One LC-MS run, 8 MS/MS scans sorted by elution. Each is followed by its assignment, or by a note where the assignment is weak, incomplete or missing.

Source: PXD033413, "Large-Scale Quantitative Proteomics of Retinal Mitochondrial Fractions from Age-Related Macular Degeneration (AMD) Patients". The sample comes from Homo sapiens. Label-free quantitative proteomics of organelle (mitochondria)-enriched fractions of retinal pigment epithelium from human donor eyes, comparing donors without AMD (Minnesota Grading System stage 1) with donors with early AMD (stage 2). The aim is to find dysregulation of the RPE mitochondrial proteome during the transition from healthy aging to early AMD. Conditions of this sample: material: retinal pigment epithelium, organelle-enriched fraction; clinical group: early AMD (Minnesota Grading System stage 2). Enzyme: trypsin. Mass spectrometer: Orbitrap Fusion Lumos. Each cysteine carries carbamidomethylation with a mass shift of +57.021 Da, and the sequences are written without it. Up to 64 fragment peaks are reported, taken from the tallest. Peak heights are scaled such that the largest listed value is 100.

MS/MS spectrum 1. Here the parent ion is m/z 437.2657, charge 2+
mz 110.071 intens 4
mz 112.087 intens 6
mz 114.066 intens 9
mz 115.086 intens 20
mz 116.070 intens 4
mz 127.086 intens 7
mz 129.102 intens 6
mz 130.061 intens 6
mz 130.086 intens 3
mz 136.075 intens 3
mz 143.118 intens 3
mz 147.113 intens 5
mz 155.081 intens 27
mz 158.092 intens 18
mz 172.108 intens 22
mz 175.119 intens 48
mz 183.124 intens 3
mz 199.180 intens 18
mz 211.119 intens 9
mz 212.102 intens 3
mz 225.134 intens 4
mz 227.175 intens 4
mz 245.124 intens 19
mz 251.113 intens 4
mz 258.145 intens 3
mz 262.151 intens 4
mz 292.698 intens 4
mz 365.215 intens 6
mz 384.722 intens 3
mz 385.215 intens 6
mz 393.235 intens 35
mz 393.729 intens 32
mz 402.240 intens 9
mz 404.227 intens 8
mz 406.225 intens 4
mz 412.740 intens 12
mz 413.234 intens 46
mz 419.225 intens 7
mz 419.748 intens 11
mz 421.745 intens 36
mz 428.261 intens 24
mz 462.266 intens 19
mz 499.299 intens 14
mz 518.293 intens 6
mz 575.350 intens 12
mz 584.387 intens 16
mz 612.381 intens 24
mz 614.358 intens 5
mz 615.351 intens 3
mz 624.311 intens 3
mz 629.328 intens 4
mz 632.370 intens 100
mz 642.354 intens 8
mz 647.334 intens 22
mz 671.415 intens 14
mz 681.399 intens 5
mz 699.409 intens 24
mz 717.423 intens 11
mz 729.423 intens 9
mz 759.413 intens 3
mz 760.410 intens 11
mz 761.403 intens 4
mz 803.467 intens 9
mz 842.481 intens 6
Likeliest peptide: GR[Dimethyl]GLSLSR, 90%
Peak labels: 175.119 = y1, 262.151 = y2, 462.266 = y4, 575.350 = y5, 632.370 = y6, 499.299 = b5, 612.381 = b6, 699.409 = b7, 158.092 = y1-NH3, 245.124 = y2-NH3, 614.358 = y6-H2O, 225.134 = b2-NH3, 681.399 = b7-H2O, 584.387 = a6, 671.415 = a7, 428.261 = p-H2O 2+, 258.145 = int GLS, 112.087 = immonium R-NH3

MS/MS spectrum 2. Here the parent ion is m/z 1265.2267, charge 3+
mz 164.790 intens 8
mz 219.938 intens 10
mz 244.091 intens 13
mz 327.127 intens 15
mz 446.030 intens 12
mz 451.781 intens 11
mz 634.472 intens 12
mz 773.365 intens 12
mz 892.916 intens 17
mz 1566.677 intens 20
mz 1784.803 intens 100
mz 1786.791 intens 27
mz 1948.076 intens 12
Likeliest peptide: SRRLLDDISNGYDDSEDGGHTLGDPSYSYETTEK as its M+1 isotope, 55% or SRRLLDDISN[Deamidated]GYDDSEDGGHTLGDPSYSYETTEK, 5%
Peak labels (best match): 1784.803 = y16, 892.916 = y16 2+

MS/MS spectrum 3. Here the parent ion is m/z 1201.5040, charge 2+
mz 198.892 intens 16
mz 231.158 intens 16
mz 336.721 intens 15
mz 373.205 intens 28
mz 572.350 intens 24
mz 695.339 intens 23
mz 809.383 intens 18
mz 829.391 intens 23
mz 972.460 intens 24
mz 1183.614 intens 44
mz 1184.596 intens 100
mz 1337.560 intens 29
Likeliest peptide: YSIDDQSQQSYDYGGSGGPYSK, 60%
Peak labels: 695.339 = y7, 809.383 = y9, 972.460 = y10, 1337.560 = y13

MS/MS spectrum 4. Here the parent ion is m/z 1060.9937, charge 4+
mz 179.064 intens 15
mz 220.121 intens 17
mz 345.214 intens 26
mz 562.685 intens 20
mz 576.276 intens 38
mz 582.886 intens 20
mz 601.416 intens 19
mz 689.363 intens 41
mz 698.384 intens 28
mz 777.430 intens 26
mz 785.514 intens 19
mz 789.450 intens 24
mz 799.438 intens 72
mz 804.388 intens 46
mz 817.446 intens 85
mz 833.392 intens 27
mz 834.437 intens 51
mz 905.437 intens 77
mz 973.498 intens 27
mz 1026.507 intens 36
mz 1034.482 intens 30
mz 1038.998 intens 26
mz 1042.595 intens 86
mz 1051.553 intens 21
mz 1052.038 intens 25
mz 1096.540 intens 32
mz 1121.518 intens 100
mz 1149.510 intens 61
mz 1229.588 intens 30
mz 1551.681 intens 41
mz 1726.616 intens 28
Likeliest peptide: LGSEEPSKEPSSPSAQ[Deamidated]LRDLDTHQVSDDLSETDISNEAR, 30% or LGSEEPSKEPSSPSAQLRDLDTHQ[Deamidated]VSDDLSETDISNEAR, 20% or LGSEEPSKEPSSPSAQLRDLDTHQVSDDLSETDISNEAR as its M+1 isotope, 5%
Peak labels (best match): 576.276 = y5, 689.363 = y6, 804.388 = y7, 905.437 = y8, 1034.482 = y9, 1121.518 = y10, 1551.681 = y14

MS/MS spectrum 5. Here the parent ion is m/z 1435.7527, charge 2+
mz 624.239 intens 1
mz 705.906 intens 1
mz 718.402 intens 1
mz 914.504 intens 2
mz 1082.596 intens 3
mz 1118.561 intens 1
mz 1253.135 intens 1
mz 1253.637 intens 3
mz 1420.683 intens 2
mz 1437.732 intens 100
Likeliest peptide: unassigned

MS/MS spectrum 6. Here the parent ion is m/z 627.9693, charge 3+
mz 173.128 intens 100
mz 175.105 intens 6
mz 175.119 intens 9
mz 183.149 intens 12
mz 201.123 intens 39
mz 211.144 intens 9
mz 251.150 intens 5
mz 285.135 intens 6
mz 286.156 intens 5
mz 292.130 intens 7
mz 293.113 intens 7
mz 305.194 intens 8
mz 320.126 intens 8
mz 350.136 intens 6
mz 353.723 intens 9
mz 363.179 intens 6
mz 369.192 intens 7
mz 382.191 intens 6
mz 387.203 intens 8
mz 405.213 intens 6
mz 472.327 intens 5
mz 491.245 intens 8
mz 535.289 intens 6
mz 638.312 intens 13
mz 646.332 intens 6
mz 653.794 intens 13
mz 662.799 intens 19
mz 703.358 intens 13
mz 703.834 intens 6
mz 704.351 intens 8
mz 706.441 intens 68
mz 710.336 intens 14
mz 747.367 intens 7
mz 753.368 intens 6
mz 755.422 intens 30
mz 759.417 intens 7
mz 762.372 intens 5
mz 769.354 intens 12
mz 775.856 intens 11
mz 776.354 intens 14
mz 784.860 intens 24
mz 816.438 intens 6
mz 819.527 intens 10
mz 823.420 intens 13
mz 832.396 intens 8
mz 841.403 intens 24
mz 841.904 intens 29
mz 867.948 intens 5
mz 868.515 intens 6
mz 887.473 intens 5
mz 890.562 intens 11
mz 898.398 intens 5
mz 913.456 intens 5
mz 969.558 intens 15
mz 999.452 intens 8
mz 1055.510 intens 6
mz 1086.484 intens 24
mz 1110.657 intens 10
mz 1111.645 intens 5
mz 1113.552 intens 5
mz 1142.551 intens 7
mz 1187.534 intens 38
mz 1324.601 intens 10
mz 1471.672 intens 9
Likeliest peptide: TVLPFHTSTEMFQGMR, 99%
Peak labels: 175.119 = y1, 363.179 = y3, 491.245 = y4, 638.312 = y5, 769.354 = y6, 898.398 = y7, 999.452 = y8, 1086.484 = y9, 1187.534 = y10, 1324.601 = y11, 662.799 = y11 2+, 1471.672 = y12, 784.860 = y13 2+, 841.403 = y14 2+, 201.123 = b2, 1113.552 = b10, 653.794 = y11-H2O 2+, 775.856 = y13-H2O 2+, 776.354 = y13-NH3 2+, 832.396 = y14-H2O 2+, 173.128 = a2, 211.144 = int LP, 285.135 = int FH, 382.191 = int PFH, 841.904 = y14 2+ M+1

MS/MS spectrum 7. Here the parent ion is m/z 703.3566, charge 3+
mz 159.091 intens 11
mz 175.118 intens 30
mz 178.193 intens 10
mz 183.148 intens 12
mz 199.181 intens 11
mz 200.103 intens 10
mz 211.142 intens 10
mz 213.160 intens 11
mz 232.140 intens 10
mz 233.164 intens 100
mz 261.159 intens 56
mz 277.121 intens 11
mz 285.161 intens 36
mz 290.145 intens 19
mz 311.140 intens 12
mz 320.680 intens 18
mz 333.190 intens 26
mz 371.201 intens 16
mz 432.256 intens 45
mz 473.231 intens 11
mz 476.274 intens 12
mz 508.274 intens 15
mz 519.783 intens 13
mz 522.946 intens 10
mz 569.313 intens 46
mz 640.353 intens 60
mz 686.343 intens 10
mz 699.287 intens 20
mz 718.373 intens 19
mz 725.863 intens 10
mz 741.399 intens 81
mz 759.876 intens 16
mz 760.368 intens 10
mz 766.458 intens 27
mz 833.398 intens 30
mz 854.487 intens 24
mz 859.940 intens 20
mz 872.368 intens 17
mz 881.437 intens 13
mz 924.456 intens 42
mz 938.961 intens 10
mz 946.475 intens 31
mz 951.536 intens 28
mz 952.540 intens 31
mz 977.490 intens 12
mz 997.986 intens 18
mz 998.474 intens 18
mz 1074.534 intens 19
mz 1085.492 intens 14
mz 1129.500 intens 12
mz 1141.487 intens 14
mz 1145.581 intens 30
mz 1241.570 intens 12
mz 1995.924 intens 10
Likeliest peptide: LFETVEELSSPLTAHVTGR + a sodium ion in place of a proton (+21.982 Da) (site open), 90%
Peak labels: 175.118 = y1, 232.140 = y2, 333.190 = y3, 432.256 = y4, 569.313 = y5, 285.161 = y5 2+, 640.353 = y6, 320.680 = y6 2+, 741.399 = y7, 371.201 = y7 2+, 854.487 = y8, 951.536 = y9, 476.274 = y9 2+, 519.783 = y10 2+, 759.876 = y14 2+, 859.940 = y16 2+, 924.456 = y17 2+, 997.986 = y18 2+, 261.159 = b2, 938.961 = b17 2+, 473.231 = b4-H2O, 233.164 = a2, 183.148 = int PL-CO, 211.142 = int PL, 952.540 = y9 M+1

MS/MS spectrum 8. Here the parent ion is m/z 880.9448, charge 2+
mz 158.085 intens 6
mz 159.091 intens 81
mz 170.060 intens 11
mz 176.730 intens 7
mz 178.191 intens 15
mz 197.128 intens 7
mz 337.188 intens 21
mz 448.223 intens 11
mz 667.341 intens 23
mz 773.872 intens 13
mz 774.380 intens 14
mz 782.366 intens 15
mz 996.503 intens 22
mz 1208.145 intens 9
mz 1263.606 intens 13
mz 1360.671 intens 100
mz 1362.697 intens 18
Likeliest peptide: ITWPN[Ammonia-loss]GLTLDYVTER, 70%
Peak labels: 667.341 = y5, 782.366 = y6, 448.223 = y7 2+, 996.503 = y8, 1263.606 = y11, 1360.671 = y12, 773.872 = y13 2+, 197.128 = b2-H2O, 159.091 = immonium W, 774.380 = y13 2+ M+1